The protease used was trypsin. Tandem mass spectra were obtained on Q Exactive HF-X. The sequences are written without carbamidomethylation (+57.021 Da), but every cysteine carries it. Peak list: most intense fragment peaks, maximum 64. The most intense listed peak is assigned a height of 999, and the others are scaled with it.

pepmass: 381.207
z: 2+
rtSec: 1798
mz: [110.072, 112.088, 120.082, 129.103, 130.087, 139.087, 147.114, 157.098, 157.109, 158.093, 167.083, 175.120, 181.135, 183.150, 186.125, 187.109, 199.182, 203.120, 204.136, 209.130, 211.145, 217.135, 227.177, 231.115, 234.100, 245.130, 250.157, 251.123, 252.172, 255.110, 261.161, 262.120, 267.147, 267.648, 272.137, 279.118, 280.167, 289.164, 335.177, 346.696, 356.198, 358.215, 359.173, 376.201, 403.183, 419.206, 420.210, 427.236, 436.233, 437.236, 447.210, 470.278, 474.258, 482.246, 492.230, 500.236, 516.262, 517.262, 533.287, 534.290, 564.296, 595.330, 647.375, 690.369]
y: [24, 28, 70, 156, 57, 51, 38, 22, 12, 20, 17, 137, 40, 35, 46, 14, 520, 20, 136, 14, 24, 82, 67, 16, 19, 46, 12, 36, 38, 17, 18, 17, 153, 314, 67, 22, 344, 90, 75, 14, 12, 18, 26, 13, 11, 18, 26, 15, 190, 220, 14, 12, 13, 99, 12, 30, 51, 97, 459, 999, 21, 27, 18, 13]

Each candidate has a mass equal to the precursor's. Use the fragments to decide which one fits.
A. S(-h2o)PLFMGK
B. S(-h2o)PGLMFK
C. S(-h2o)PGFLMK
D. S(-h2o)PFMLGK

A (S(-h2o)PLFMGK).

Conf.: 90%
Peak identities: b3 280.17, y1-18 129.10, y2 204.14, y4 482.25, y3 335.18, imm. F 120.08, y1-17 130.09, a2 139.09, y2-18 186.13, a3 252.17, y1 147.11, y5 595.33, b2 167.08, b4 427.24, y2-17 187.11, y6^2 346.70